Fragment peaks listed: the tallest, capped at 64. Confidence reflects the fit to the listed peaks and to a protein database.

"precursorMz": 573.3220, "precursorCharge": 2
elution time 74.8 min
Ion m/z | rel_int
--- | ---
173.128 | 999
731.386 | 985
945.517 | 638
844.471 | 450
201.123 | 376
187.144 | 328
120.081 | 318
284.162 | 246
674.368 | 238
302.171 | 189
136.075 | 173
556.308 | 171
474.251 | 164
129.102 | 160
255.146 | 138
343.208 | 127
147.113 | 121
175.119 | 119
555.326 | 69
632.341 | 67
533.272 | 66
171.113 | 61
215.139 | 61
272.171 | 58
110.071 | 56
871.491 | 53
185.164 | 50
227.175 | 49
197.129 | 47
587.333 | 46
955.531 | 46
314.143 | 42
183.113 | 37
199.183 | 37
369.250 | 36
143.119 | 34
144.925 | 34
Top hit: SITLGSLMAPR
Chance of being right: 0.99
Not ruled out: -
Monoisotopic mass: 1144.6274 Da; Precursor mass error: +1.8 ppm; Stretches of unproven order: S1-I2
Peak annotations:
175.119	y1 +R
272.171	y2 +P
343.208	y3 +A
474.251	y4 +M
587.333	y5 +L
674.368	y6 +S
731.386	y7 +G
844.471	y8 +L
945.517	y9 +T
201.123	b2 +SI
302.171	b3 +T
255.146	y2-17
183.113	b2-18
284.162	b3-18
173.128	a2
143.119	int(LG-28)
171.113	int(LG)
187.144	int(IT-28)
197.129	int(IT-18)
215.139	int(IT)

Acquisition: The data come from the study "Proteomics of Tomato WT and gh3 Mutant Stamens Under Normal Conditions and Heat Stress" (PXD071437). The sample under study is from Solanum lycopersicum. Experimental condition: strain: Micro-Tom; material: stamens from 10 mm floral buds. Enzyme: trypsin. MS/MS acquired on Q Exactive.